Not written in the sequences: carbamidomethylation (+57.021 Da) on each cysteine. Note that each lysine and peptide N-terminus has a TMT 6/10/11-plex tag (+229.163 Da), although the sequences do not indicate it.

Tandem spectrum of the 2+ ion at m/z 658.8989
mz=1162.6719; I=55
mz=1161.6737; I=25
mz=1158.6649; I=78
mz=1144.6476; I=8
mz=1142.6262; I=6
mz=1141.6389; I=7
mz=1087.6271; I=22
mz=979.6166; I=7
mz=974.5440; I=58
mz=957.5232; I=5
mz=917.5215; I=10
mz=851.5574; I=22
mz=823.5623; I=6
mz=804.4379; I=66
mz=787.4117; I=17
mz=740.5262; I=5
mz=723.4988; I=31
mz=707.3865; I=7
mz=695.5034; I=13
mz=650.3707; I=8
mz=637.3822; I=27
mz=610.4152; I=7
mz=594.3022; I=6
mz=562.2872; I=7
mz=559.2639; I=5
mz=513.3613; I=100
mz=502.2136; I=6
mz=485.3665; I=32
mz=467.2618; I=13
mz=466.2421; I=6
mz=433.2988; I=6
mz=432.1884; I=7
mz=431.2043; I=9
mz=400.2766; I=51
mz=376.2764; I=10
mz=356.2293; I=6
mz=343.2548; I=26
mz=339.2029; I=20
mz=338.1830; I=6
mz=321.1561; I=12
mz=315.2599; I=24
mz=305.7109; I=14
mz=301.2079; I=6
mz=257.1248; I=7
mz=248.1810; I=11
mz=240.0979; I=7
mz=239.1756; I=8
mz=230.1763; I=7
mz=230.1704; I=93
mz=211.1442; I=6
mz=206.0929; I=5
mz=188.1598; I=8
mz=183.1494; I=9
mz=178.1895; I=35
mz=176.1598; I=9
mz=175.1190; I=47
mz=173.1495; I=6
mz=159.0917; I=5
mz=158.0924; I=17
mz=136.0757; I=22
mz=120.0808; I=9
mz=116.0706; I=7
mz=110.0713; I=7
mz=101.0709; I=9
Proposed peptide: LGLPLQQYR 0.99
PTMs: only the fixed ones
Elemental formula: C58[13C]4H102N15[15N]O15
Calculated monoisotopic mass: 1315.7815 Da
Precursor error: +1.3 ppm
Cleavages seen: 8 of 8
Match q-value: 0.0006
Protein match: Protein phosphatase Slingshot homolog 3 (SSH3, Q8TE77)
Residues: 304-312
Species: Homo sapiens
Assigned peaks: 513.3613 = b3, 230.1704 = intact tag, 804.4379 = y6, 974.5440 = y8, 400.2766 = b2, 175.1190 = y1, 485.3665 = a3, 723.4988 = b5, 343.2548 = b1, 315.2599 = a1, 136.0757 = Imm-Y, 851.5574 = b6, 339.2029 = PLQ internal, 158.0924 = y1-NH3, 787.4117 = y6-NH3, 467.2618 = PLQQ internal, 695.5034 = a5, 321.1561 = y2-NH3, 917.5215 = y7, 101.0709 = Imm-Q, 183.1494 = LP-CO internal, 257.1248 = QQ internal, 979.6166 = b7, 707.3865 = y5, 610.4152 = b4, 594.3022 = y4, 823.5623 = a6, 338.1830 = y2, 211.1442 = LP internal, 466.2421 = y3, 957.5232 = y8-NH3

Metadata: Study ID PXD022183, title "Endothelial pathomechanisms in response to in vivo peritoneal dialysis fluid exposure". Sample origin: Homo sapiens. The peptides come from proteins digested with trypsin. Instrument = Q Exactive; fragmentation = HCD.